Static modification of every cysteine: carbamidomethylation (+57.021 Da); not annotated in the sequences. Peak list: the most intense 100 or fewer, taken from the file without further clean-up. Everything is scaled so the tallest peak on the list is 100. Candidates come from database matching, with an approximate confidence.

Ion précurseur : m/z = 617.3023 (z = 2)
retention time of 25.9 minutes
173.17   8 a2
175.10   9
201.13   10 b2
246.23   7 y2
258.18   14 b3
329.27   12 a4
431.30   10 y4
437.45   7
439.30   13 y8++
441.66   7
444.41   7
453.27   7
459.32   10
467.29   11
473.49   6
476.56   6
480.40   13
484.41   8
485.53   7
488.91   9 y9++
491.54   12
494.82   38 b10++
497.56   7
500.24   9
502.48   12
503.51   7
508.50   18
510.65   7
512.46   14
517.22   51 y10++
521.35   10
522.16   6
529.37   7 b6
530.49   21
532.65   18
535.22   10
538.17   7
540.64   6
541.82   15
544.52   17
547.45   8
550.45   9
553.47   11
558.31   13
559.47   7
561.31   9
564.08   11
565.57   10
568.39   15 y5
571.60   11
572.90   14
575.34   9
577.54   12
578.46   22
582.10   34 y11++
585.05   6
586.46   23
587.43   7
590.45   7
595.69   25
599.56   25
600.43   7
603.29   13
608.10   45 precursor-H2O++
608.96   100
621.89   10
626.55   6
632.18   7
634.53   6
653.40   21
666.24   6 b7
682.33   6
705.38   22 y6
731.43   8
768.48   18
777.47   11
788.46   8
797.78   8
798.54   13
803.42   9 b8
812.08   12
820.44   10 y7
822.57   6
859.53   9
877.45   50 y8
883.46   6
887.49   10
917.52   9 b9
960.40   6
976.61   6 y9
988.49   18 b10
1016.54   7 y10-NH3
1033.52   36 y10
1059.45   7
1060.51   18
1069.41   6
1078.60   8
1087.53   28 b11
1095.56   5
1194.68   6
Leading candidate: AEGVGDHHNAVK (99%)
Modifications: none; Elemental formula: C51H80N18O18; Explained intensity: 35%; Bonds covered: 11 of 11; From protein: Calpain-11 (CAPN11, A0A6J0SWJ2); Position in protein: 18-29; Observed mass: 1232.590 Da

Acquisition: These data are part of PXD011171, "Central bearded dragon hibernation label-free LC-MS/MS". In terms of species, the sample is from Pogona vitticeps. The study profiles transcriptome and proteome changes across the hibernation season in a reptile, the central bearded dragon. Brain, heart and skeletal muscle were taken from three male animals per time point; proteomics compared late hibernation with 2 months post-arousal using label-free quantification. Protease: trypsin. Instrument: Orbitrap Fusion Lumos. Fragment tolerance: 0.5 m/z.